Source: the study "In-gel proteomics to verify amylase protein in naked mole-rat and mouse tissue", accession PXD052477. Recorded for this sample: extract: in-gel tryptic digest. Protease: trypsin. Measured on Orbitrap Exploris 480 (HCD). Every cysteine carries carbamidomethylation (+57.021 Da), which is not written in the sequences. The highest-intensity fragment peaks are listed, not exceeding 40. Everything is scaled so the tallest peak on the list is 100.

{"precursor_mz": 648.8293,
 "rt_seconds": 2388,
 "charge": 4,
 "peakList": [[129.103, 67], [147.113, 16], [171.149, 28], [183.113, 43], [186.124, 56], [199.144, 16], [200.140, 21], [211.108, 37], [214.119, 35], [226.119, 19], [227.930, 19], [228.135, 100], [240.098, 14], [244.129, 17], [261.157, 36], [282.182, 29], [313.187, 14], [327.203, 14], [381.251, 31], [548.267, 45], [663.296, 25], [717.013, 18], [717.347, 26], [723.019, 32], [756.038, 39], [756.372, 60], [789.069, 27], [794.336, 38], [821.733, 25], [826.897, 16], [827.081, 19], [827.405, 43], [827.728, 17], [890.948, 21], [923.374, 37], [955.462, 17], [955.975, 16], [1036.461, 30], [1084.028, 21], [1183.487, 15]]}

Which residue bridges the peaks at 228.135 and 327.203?
Taking the difference yields 99.068, in agreement with valine (V), residue mass 99.068.

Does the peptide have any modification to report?
Yes, it carries oxidation on M13.

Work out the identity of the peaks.
  228.135 b2
  129.103 y1-H2O
  756.372 y19+++ isotope
  186.124 internal NV-CO
  548.267 y5
  756.038 y19+++
  794.336 y7
  923.374 y8
  211.108 b2-NH3
  261.157 y2
  214.119 internal NV
  723.019 y18+++
  1036.461 y9
  171.149 internal VV-CO
  789.069 y20+++
  663.296 y6
  1084.028 y18++
  200.140 a2
  890.948 y15++
  827.081 y21+++
  244.129 y2-NH3
  955.462 y16++
  826.897 y14++
  199.144 internal VV
  147.113 y1
  1183.487 y10
  327.203 b3
  313.187 internal NVV

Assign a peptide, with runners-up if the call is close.
LNVVEQEKIDKLM[Oxidation]IEMDGTENK (prob. 0.99)

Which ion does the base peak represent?
That's b2 at m/z 228.135, in other words the first 2 residues (LN), charge 1+.

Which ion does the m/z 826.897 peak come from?
For m/z 826.897, the assignment is y14++: the last 14 residues (IDKLMIEMDGTENK), charge 2+.